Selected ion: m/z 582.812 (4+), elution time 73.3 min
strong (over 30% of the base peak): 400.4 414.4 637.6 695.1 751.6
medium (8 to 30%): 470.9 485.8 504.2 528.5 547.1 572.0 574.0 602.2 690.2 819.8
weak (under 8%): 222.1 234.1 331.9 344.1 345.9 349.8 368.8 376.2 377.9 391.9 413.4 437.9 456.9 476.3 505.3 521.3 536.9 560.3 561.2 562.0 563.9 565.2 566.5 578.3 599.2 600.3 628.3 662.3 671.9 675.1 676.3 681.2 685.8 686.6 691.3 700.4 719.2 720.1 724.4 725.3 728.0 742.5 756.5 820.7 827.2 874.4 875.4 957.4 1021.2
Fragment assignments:
676.3: y5
874.4: y7
566.5: y9(2+)
602.2: y10(2+)
637.6: y11(2+)
695.1: y12(2+)
751.6: y13(2+)
819.8: y14(2+)
547.1: y14(3+)
344.1: b1
504.2: b2
690.2: b3
827.2: b4
414.4: b4(2+)
470.9: b5(2+)
528.5: b6(2+)
563.9: b7(2+)
599.2: b8(2+)
485.8: b10(3+)
1021.2: b15(2+)
505.3: b2+i
691.3: b3+i
875.4: y7+i
Putative peptide: [TMT6plex]-NC[Carbamidomethyl]WHLDAATRPTFLQLR
Conf.: 0.99
Calculated mass: 2327.2160 Da; Share of listed intensity explained: 70%; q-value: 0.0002; Species: Mus musculus; Residues the ladder does not order: T9-R10, P11-T12, F13-Q15, L16-R17

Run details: Material from Mus musculus was analysed. Sample conditions: material: liver; strain: Collaborative Cross inbred strains (mixed); mixed: 10 Collaborative Cross mice of both sexes plus pooled reference channel. Digestion of the proteins employed trypsin. Instrument: Orbitrap Fusion Lumos, CID. MS2 resolution: low (0.5 m/z tolerance).